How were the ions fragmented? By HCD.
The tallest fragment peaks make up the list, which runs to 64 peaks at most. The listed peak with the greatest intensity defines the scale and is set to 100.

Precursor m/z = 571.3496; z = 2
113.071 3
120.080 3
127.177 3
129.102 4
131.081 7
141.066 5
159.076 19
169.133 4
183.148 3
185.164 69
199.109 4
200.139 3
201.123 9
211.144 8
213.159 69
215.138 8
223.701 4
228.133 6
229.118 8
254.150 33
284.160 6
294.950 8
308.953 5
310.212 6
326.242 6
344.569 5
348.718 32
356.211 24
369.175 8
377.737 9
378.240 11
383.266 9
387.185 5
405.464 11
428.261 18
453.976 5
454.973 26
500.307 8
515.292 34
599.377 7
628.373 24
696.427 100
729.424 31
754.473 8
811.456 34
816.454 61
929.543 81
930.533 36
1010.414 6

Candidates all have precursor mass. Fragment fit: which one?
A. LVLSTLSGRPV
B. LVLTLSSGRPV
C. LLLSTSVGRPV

Candidate A. Matched ions (b and y): 9 for A, 7 for B and 2 for C.

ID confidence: very high
Fragment matches: y2 at 215.138, y4 at 428.261, y5 at 515.292, y6 at 628.373, y7 at 729.424, y8 at 816.454, y9 at 929.543, b2 at 213.159, b3 at 326.242, y7-H2O(2+) at 356.211, b7-H2O at 696.427, a2 at 185.164, internal-LS at 201.123